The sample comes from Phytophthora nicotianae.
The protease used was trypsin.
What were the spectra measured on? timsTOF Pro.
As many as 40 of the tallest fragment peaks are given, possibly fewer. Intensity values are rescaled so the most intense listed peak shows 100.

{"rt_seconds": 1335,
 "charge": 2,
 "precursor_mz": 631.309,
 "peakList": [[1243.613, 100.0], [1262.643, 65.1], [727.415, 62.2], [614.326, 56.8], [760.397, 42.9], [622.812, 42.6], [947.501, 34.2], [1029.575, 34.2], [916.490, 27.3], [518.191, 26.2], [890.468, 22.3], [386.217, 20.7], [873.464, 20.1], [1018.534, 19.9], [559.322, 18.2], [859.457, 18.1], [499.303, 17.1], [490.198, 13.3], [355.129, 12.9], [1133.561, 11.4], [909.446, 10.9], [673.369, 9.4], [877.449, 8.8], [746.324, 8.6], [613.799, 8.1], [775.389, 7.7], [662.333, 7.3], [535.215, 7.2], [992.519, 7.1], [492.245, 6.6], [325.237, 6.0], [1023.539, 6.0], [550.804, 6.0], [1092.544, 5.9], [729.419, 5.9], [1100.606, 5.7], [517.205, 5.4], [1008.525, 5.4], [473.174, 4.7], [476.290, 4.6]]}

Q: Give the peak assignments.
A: b4-NH3 = 355.129; y3 = 386.217; y4 = 499.303; b5-H2O = 517.205; b5-NH3 = 518.191; b5 = 535.215; y5 = 614.326; y6 = 727.415; y7 = 890.468; y8 = 947.501; y9 = 1018.534; y10 = 1133.561

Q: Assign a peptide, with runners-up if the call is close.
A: QDAGYIDLPNR, 99%

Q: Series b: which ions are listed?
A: b5.

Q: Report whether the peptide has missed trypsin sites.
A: Zero missed sites.

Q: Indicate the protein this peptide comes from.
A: Carboxypeptidase (L914_09875, W2N8D4), residues 35 to 45; the same sequence is also encoded elsewhere (other genes: 2).